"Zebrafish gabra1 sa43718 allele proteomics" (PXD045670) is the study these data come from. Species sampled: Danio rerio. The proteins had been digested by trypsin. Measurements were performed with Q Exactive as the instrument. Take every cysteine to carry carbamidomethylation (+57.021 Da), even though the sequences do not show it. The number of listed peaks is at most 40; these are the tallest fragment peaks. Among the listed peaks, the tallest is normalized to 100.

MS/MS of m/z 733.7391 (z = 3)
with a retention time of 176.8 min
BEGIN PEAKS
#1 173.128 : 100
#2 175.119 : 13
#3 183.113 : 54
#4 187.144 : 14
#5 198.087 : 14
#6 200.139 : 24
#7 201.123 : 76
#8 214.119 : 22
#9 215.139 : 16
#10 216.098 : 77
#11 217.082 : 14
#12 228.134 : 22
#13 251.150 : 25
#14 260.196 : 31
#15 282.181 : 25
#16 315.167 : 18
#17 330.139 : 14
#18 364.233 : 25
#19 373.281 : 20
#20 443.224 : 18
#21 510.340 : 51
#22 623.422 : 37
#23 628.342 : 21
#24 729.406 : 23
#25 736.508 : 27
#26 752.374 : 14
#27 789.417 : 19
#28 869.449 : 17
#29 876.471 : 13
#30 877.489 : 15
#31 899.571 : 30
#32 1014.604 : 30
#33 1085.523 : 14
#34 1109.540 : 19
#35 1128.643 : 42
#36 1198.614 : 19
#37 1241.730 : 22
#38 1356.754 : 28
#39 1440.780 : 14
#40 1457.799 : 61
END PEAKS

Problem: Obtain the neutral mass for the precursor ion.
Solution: 2198.195 Da; that is (m/z − 1.00728) times 3.

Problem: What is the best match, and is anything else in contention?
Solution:
1. VTVNTNITDLNDYLLHILK (near certain, 99%)

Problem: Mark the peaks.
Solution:
260.20 → y2
373.28 → y3
187.14 → y3++
510.34 → y4
623.42 → y5
736.51 → y6
899.57 → y7
1014.60 → y8
1128.64 → y9
1241.73 → y10
1356.75 → y11
1457.80 → y12
729.41 → y12++
201.12 → b2
1440.78 → y12-NH3
183.11 → b2-H2O
282.18 → b3-H2O
173.13 → a2
198.09 → int(NT-H2O)
200.14 → int(NI-CO)
214.12 → int(VN)
215.14 → int(IT)
216.10 → int(NT)
217.08 → int(TD)
228.13 → int(NI)
251.15 → int(LH)
315.17 → int(TVN)
330.14 → int(NTN)
364.23 → int(LLH)
443.22 → int(NTNI)

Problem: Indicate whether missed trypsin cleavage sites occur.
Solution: Missed sites: 0.

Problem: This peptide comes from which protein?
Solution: Coatomer subunit beta (copb1, Q66HV4), residues 853 to 871.